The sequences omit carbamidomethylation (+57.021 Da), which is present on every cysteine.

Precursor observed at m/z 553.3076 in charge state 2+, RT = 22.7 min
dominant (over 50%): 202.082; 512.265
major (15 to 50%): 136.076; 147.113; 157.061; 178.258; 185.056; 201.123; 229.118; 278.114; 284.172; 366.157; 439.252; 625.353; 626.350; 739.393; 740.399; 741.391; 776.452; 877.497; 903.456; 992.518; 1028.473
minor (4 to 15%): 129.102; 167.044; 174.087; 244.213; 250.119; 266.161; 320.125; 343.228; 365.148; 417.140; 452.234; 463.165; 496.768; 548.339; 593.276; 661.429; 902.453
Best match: IDTDLSKVSK
Estimated confidence: very strong
Mods: none; Calculated monoisotopic mass: 1104.6027 Da; From protein: Succinate dehydrogenase [ubiquinone] iron-sulfur subunit, mitochondrial (Sdhb, Q9CQA3); Location: 119-128; Protein's organism: Mus musculus; Stretches of unproven order: S6-S9
Peak labels:
y8 877.497
y9 992.518
b2 229.118
y8++ 439.252
y1 147.113
y7 776.452
a2 201.123
y1-H2O 129.102
y9++ 496.768
y5 548.339
y6 661.429
y5-NH3++ 266.161

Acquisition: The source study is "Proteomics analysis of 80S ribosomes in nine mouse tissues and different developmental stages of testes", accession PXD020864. In terms of species, the sample is from Mus musculus. The sample: material: kidney; time: adult; extract: 80S ribosome (monosome) proteins. The peptides result from digestion with trypsin. The spectra come from Orbitrap Fusion Lumos, and fragmentation was by HCD.